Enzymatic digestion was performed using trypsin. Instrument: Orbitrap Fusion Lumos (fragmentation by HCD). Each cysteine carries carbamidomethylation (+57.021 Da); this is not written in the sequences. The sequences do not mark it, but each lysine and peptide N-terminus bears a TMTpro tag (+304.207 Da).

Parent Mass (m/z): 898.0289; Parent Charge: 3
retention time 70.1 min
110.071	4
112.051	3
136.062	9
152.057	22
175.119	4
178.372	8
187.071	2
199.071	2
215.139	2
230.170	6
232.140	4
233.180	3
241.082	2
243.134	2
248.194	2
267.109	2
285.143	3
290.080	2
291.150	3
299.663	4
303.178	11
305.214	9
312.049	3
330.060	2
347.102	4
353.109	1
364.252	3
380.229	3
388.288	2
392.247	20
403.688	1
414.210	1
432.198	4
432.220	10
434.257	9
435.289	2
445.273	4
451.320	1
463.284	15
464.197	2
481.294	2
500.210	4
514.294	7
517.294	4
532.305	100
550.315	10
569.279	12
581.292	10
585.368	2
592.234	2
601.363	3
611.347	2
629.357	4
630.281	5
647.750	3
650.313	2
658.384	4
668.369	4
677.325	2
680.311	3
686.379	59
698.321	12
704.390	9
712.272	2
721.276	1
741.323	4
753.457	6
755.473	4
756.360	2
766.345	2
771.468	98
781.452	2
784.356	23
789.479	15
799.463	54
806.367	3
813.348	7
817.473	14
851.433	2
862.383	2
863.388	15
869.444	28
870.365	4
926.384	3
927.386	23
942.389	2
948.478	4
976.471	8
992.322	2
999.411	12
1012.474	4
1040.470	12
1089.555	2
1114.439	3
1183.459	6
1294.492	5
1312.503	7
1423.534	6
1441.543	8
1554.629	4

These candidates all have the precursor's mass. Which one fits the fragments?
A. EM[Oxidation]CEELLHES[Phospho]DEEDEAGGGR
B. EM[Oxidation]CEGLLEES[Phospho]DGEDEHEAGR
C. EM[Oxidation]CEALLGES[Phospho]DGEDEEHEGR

B
Compare the matched b and y ions: 7 for A, 18 for B and 6 for C.

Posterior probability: 99%
Fragment annotation:
175.119: y1
232.140: y2
303.178: y3
432.220: y4
569.279: y5
285.143: y5++
698.321: y6
813.348: y7
942.389: y8
999.411: y9
500.210: y9++
1114.439: y10
434.257: b1
581.292: b2
741.323: b3
870.365: b4
927.386: b5
1040.470: b6
414.210: y4-H2O
680.311: y6-H2O
1183.459: y11-H3PO4
592.234: y11-H3PO4++
1312.503: y12-H3PO4
1441.543: y13-H3PO4
721.276: y13-H3PO4++
1554.629: y14-H3PO4
517.294: b2-CH4SO
677.325: b3-CH4SO
806.367: b4-CH4SO
863.388: b5-CH4SO
976.471: b6-CH4SO
1089.555: b7-CH4SO
1012.474: a6
347.102: int. CEG
110.071: imm. H
305.214: cleaved tag